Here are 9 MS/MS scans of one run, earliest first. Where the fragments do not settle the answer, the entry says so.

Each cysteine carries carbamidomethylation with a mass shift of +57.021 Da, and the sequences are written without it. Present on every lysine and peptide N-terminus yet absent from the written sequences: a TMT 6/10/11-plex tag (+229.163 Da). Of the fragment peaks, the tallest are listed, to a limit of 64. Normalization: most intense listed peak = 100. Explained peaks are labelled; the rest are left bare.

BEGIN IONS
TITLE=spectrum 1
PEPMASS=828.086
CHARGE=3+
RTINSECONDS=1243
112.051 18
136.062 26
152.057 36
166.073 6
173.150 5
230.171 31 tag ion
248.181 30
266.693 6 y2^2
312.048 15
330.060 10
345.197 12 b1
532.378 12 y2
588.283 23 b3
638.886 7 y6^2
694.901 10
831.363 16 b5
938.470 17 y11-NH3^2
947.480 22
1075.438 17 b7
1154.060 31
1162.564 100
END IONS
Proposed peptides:
1) DQDQDEDEEEKEKR as its M+2 isotope - 90%
Cleavages seen: 6 of 13
From protein: General transcription factor IIF subunit 1 (GTF2F1, P35269)
Observed mass: 2481.236 Da (M+2 peak)

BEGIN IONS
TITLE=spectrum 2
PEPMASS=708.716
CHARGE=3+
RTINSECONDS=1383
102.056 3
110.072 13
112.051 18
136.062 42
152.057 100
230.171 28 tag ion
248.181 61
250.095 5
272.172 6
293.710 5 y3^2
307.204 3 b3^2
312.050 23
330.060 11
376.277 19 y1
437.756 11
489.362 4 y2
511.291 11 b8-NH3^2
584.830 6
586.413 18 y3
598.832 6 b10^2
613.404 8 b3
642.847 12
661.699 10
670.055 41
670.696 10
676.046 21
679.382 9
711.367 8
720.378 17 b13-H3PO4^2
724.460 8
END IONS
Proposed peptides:
1) RINPPSSGGTSSS(ph)PIK as its M+1 isotope - 50%
2) RINPPSSGGTS(ph)SSPIK as its M+1 isotope - 5%
3) RINPPSSGGTSS(ph)SPIK as its M+1 isotope - 5%
Observed mass: 2123.126 Da (M+1 peak)

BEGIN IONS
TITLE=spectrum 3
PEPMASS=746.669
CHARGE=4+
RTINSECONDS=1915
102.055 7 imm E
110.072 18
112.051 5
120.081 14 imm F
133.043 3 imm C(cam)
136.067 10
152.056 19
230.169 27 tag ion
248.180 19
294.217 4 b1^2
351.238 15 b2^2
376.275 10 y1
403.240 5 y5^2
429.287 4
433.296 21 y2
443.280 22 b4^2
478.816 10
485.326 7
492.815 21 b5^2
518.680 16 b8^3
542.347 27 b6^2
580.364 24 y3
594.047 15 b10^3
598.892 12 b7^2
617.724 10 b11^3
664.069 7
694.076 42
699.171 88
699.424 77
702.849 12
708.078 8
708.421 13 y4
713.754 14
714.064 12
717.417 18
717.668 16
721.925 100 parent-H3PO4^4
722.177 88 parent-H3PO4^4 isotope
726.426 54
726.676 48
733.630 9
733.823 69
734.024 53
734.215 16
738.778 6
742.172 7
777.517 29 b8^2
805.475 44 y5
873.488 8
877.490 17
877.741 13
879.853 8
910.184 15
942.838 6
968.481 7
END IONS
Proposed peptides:
1) KNPSVVIKPEACS(ph)PQFGK as its M+1 isotope - 99%
Cleavages seen: 14 of 17
From protein: ATR-interacting protein (ATRIP, Q8WXE1)
Observed mass: 2982.647 Da (M+1 peak)

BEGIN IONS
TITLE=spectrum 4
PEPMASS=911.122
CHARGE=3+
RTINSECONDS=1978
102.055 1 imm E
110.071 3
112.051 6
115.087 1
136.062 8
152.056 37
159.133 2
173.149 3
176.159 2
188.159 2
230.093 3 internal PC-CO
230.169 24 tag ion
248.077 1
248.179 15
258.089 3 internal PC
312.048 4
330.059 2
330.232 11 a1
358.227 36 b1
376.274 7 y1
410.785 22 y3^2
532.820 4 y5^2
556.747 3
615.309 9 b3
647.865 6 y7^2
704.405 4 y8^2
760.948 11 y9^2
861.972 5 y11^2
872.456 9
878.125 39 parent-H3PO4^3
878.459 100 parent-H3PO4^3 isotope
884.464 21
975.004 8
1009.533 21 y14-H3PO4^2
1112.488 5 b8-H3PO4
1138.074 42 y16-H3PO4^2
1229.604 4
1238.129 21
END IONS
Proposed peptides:
1) QPCPS(ph)ESDIITEEDKSK as its M+1 isotope - 80%
2) QPCPSES(ph)DIITEEDKSK as its M+1 isotope - 15%
From protein: PC4 and SFRS1-interacting protein (PSIP1, O75475)
Observed mass: 2730.344 Da (M+1 peak)

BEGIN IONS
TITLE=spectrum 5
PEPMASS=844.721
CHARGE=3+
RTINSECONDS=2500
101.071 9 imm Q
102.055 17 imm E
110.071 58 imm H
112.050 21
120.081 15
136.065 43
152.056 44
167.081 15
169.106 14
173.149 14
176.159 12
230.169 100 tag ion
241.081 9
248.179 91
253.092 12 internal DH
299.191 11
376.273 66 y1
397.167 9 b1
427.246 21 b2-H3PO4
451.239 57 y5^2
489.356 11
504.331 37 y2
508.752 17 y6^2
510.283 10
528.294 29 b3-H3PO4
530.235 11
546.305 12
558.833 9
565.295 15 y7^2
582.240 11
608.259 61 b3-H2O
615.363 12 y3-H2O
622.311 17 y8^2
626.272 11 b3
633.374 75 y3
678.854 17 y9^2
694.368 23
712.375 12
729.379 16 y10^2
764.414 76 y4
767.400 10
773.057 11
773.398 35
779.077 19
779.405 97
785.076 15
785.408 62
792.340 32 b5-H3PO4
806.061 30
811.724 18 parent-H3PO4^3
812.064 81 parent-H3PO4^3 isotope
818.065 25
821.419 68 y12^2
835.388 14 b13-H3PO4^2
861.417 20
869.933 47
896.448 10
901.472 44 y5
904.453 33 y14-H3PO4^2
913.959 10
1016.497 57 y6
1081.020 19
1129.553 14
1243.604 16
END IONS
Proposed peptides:
1) S(ph)QTPS(ph)PSTLNIDHMEQK as its M+1 isotope - 95%
Cleavages seen: 13 of 16
From protein: Ral GTPase-activating protein subunit alpha-1 (RALGAPA1, Q6GYQ0)
Observed mass: 2531.141 Da (M+1 peak)

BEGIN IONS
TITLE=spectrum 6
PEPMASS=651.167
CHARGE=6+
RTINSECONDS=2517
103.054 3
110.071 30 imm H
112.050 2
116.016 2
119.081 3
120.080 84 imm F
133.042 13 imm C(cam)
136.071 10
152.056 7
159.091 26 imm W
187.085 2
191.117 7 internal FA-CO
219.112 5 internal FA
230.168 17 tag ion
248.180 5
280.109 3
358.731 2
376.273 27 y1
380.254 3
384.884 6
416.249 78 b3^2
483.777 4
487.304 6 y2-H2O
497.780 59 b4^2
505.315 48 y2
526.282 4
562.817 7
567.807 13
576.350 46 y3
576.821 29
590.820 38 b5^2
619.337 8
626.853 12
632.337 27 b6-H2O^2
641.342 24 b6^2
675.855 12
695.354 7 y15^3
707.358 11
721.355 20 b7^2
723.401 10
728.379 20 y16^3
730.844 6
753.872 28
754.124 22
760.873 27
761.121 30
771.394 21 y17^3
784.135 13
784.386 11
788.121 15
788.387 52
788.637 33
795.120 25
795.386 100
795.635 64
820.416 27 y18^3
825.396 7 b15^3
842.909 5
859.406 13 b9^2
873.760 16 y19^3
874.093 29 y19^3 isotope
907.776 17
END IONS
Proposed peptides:
1) EKDYWTCFEVNEREEAERPLHFAEK as its M+2 isotope - 90%
2) EKDYWTCFEVN(deam)EREEAERPLHFAEK as its M+1 isotope - 5%
Cleavages seen: 12 of 24
From protein: Arf-GAP with Rho-GAP domain, ANK repeat and PH domain-containing protein 1 (ARAP1, Q96P48)
Observed mass: 3900.958 Da (M+2 peak)

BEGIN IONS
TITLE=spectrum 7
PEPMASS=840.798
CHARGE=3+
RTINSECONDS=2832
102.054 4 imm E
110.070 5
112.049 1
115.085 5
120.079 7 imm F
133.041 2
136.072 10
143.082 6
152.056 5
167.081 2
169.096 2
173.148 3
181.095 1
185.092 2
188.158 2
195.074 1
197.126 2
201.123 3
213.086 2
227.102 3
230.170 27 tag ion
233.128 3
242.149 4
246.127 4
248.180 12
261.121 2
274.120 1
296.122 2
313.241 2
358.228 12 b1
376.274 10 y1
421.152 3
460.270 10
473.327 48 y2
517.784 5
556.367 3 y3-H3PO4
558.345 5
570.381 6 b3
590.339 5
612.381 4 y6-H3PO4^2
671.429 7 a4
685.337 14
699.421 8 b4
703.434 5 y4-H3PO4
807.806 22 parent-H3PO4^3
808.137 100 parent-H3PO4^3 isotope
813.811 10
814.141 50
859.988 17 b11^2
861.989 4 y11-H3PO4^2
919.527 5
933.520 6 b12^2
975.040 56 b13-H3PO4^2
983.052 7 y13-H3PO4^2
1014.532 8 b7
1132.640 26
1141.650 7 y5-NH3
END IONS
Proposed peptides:
1) QVLEGEEIAYKFT(ph)PK as its M+1 isotope - 99%
Cleavages seen: 8 of 14
From protein: Lamin-B2 (LMNB2, Q03252)
Observed mass: 2519.372 Da (M+1 peak)

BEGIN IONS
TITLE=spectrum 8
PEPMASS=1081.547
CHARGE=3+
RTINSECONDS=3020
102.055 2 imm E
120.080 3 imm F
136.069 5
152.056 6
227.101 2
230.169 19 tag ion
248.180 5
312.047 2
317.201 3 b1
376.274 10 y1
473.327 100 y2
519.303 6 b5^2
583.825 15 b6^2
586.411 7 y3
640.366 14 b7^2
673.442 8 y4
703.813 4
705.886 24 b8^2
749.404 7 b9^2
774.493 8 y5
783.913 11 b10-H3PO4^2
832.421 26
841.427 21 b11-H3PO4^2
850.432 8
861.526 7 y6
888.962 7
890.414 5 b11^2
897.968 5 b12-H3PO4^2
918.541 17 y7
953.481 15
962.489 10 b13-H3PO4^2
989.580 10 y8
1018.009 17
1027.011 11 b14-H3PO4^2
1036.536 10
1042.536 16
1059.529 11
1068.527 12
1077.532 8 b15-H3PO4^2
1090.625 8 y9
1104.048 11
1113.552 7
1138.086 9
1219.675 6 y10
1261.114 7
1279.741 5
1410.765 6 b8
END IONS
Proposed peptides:
1) SFSKEELMSS(ph)DLEETAGSTSIPK as its M+2 isotope - 90%
2) SFSKEELMS(ph)SDLEETAGSTSIPK as its M+2 isotope - 10%
Cleavages seen: 17 of 22
From protein: Nucleolar protein 56 (NOP56, O00567)
Observed mass: 3241.619 Da (M+2 peak)

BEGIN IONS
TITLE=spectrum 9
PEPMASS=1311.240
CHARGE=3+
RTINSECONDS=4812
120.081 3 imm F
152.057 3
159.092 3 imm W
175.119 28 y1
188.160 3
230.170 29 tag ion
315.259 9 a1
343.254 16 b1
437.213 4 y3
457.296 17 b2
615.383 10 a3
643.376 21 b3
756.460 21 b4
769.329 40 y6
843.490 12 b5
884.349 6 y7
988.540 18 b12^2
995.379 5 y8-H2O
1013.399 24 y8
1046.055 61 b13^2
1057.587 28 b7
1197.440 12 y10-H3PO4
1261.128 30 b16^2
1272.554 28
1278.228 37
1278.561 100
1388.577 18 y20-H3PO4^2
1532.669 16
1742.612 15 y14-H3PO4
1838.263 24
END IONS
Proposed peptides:
1) LNWLSVDFNNWKDWEDDS(ph)DEDMSNFDR as its M+1 isotope - 99%
Cleavages seen: 14 of 26
From protein: Prostaglandin E synthase 3 (PTGES3, Q15185)
Observed mass: 3930.698 Da (M+1 peak)

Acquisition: Source organism: Homo sapiens. H1155 cells treated 3 h with 1 µM drug or DMSO; TMT 6-plex labelling, basic pH reversed-phase fractionation into 12 fractions, IMAC phosphopeptide enrichment; nano C18 LC, 120 min gradient, Q Exactive Plus data-dependent MS/MS. The sample: strain: NCI-H1155; material: cells; health: lung cancer cell line; dose: 1 µM; time: 3 h; extract: IMAC phosphopeptide enrichment; tmt channels: DMSO vehicle, foretinib, cabozantinib (duplicates each). Protease for the digest: trypsin.